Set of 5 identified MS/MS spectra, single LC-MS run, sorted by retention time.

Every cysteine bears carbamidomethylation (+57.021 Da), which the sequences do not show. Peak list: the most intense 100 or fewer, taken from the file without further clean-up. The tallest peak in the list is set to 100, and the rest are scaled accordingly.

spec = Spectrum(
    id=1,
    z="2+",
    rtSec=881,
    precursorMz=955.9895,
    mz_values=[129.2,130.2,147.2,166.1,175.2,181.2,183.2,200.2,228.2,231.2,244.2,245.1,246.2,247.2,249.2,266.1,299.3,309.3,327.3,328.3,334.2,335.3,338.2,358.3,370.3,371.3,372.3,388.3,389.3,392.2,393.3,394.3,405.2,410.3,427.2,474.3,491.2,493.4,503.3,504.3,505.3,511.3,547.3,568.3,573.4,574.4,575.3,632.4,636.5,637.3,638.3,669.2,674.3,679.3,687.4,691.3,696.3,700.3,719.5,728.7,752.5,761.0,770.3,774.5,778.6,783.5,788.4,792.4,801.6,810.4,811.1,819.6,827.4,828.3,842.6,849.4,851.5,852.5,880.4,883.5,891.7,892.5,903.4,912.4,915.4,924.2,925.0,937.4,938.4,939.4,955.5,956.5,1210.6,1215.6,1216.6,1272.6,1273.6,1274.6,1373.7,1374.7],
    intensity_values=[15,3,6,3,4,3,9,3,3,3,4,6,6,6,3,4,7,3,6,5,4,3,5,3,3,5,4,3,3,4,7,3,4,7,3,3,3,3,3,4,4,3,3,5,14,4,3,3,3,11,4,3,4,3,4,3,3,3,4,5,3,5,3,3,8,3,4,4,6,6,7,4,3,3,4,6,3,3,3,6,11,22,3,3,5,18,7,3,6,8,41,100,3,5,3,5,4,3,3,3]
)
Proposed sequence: KVVM[Oxidation]TGPSKDNTPM[Oxidation]FVK
Assignment confidence: 99%
Annotation: y1-H2O at 129.2, y5 at 637.3, y3 at 393.3, a3 at 299.3, b3 at 327.3, y1 at 147.2, y2 at 246.2, y15++ at 842.6, y13++ at 719.5, y5 isotope at 638.3, a5 at 547.3, b3-H2O at 309.3, a2 at 200.2, b2 at 228.2, b6 at 632.4, y3 isotope at 394.3, b4 at 474.3, y7 at 852.5

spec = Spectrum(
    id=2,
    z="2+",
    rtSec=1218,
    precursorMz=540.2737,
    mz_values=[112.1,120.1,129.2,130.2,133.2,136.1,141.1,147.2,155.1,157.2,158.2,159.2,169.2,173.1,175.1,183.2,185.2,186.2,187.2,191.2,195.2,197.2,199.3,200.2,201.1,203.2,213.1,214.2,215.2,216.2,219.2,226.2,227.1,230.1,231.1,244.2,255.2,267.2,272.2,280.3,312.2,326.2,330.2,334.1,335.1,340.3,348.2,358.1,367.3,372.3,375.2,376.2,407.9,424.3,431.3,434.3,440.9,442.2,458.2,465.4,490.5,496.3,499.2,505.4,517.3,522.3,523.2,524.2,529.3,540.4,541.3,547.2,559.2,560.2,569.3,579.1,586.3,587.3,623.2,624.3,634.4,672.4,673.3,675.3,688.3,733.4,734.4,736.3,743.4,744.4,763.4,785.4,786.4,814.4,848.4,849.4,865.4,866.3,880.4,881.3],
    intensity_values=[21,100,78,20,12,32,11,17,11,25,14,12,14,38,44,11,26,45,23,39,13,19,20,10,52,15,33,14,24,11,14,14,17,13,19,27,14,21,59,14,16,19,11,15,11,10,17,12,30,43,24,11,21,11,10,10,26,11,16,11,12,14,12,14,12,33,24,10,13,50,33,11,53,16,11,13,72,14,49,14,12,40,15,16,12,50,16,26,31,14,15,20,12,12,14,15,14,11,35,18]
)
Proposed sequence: ETLLTM[Oxidation]AER
Assignment confidence: 90%
Annotation: y5 at 623.2, y1 at 175.1, b2-H2O at 213.1, y4 at 522.3, y6 at 736.3, y1-H2O at 157.2, y3 at 375.2, b3-H2O at 326.2, b2 at 231.1, y7 at 849.4, a2 at 203.2, y5 isotope at 624.3

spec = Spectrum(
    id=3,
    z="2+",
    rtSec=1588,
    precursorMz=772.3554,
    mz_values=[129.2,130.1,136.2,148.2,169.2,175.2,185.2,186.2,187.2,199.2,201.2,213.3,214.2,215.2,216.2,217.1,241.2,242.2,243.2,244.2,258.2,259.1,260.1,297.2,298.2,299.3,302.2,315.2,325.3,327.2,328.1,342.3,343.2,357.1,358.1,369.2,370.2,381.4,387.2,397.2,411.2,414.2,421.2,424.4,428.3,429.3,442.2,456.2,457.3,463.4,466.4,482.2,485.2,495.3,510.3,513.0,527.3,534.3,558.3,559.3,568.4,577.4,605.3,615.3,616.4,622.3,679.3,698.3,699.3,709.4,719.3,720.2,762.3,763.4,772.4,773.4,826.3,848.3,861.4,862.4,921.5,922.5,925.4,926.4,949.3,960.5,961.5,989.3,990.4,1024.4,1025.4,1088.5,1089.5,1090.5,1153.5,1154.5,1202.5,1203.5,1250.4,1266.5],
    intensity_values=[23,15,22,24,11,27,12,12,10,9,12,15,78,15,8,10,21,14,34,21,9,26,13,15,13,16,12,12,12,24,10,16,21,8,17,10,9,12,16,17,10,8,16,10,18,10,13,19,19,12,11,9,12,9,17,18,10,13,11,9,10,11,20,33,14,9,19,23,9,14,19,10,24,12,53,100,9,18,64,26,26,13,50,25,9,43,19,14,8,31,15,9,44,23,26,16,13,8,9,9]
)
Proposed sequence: GGVLEVYM[Oxidation]GHYM[Oxidation]R
Assignment confidence: 90%
Annotation: b3 at 214.2, y1 at 175.2, b4 at 327.2, Imm-Y at 136.2, y4-NH3 at 605.3, b5 at 456.2, y5 at 679.3, a5 at 428.3, a4 at 299.3, y7 at 989.3, y3 at 485.2, y6 at 826.3, y8 at 1088.5, y7++ at 495.3, y4 at 622.3, y7 isotope at 990.4

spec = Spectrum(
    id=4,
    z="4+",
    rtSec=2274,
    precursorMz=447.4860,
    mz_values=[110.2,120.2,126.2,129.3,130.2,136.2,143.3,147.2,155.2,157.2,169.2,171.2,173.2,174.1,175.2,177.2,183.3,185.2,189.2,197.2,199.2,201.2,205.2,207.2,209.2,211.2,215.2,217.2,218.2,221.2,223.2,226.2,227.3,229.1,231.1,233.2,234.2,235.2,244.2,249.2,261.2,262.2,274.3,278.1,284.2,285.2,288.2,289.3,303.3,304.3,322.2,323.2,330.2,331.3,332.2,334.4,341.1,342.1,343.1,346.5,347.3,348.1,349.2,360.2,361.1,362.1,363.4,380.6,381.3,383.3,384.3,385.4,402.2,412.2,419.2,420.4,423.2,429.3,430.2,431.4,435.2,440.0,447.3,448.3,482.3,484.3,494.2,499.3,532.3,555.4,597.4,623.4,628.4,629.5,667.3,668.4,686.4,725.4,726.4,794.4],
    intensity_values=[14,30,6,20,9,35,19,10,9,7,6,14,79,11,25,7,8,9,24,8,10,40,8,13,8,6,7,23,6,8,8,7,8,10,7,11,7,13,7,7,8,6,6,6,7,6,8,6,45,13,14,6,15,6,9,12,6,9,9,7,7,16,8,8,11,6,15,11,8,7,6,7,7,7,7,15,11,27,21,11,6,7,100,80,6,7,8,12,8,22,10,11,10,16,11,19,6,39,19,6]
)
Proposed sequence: SLSELFM[Oxidation]THPPLDKR
Assignment confidence: 99%
Annotation: a2 at 173.2, y2 at 303.3, b2 at 201.2, y6 at 725.4, Imm-F at 120.2, y1 at 175.2, y6 isotope at 726.4, Imm-H at 110.2, y5 at 628.4, b3 at 288.2

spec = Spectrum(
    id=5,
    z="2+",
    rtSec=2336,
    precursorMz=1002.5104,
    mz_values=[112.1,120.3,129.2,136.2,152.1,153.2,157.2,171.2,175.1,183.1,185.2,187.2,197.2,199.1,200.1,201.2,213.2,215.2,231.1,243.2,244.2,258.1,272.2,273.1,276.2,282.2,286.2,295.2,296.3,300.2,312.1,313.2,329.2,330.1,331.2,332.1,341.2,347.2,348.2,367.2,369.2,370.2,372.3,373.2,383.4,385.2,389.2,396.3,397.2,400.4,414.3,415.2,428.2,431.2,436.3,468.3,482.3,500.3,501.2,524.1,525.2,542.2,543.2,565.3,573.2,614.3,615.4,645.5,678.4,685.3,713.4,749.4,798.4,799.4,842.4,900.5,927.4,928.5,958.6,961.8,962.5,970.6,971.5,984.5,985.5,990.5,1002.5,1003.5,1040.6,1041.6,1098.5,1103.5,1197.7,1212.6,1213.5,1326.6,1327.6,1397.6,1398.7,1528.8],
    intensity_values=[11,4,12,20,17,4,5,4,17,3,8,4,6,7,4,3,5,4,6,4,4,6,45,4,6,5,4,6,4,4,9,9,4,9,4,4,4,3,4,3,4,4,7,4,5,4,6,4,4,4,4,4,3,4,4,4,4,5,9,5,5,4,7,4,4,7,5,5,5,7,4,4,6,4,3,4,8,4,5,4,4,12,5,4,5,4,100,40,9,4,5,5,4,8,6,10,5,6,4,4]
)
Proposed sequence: KALTEANGDIELAIENM[Oxidation]R
Assignment confidence: 90%
Annotation: y1 at 175.1, b13 at 1326.6, b3 at 313.2, b6 at 614.3, b5 at 543.2, b3-H2O at 295.2, a10 at 985.5, b5-H2O at 525.2, b13 isotope at 1327.6, y5 at 678.4, b4-H2O at 396.3, y6 at 749.4, b2 at 200.1, y4 at 565.3, b9 at 900.5, b4 at 414.3, y3 at 436.3, b16++ at 842.4, b2-NH3 at 183.1

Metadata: Organism of origin: Escherichia coli. Overnight Mueller-Hinton II broth cultures pelleted; lysis in deoxycholate buffer with heat and sonication, reduction, alkylation, acetone precipitation, trypsin digestion; nano-LC C18 90-min gradient, Orbitrap Fusion Lumos DDA, HCD with ion trap MS/MS. Sample conditions: material: cell pellet; medium: Mueller-Hinton II broth; time: overnight culture. The sample was digested using trypsin. MS instrument: Orbitrap Fusion Lumos | fragmentation: HCD. Expect fragment mass errors of up to 0.5 m/z.